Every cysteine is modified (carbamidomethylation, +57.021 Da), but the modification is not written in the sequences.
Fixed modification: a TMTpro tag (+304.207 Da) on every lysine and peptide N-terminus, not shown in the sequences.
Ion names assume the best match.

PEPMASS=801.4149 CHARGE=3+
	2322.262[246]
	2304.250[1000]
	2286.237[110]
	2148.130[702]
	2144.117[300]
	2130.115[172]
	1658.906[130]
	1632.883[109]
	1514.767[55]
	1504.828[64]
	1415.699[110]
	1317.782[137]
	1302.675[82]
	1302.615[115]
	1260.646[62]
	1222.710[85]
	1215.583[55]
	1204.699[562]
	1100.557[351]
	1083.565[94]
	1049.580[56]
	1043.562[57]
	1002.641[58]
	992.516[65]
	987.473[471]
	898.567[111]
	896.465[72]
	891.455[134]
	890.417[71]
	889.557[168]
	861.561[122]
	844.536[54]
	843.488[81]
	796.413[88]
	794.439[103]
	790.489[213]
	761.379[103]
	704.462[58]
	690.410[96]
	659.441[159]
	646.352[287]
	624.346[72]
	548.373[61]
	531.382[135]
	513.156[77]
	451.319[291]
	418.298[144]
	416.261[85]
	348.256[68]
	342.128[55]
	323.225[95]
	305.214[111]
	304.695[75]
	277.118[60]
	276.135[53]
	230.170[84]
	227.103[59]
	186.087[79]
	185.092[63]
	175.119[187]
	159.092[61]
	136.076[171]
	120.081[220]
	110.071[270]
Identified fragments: 120.081 [Imm-F], 175.119 [y1], 304.695 [b2^2+], 305.214 [intact tag], 342.128 [internal-PED], 416.261 [y3], 646.352 [y5], 761.379 [y6], 790.489 [b4-98], 889.557 [b5-98], 890.417 [y7], 987.473 [y8], 1002.641 [b6-98], 1100.557 [y9], 1204.699 [b8-98], 1215.583 [y10], 1302.615 [y11], 1302.675 [b8], 1317.782 [b9-98], 1415.699 [y12], 1514.767 [y13], 1658.906 [b12-98]
Putative IDs: {"FRLS[Phospho]VLSDLPEDTELQR": "very high"}
PTMs: phosphorylation on S4
Chemical formula: C96[13C]7H170N25[15N]2O36P
Calculated mass: 2401.2215 Da
Mass error: +0.6 ppm
Backbone bonds with an ion: 12 of 16
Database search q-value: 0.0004
From protein: Rhotekin (Rtkn, A0A8I6AIK7)
Order not shown by the fragments: F1-R2, L3-S4, T13-E14, L15-Q16

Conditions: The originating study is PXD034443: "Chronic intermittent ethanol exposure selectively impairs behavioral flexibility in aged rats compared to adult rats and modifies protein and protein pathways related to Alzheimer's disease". Sample species: Rattus norvegicus. Sample details: material: hippocampus; time: aged (70 weeks old at start); extract: phosphopeptide enrichment; tmt mix: ethanol gavage and water gavage rats; fraction: 4. Digestion protease: trypsin. The data come from Q Exactive HF.